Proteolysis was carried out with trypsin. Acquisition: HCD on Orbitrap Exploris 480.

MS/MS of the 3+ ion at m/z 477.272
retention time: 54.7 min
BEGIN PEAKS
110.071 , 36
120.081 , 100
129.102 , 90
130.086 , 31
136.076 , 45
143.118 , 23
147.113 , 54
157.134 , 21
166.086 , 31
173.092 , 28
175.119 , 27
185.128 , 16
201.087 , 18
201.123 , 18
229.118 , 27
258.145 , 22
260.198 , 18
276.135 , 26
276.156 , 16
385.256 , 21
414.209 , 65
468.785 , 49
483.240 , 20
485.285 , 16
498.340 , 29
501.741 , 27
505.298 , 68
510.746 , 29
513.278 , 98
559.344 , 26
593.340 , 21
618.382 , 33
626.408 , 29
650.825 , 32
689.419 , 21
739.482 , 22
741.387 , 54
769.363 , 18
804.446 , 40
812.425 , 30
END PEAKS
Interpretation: RQEVIDAISGTIK [99%]
Calculated monoisotopic mass: 1428.7936 Da; Intensity explained: 47%; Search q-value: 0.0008; Neutral mass: 1428.794 Da
Fragment ions: {"129.102": "y1-H2O", "130.086": "y1-NH3", "147.113": "y1", "201.123": "y4-NH3(2+)", "258.145": "internal ISG", "260.198": "y2", "414.209": "b3", "485.285": "a4", "505.298": "y5", "513.278": "b4", "618.382": "y6", "689.419": "y7", "741.387": "b6", "804.446": "y8", "812.425": "b7"}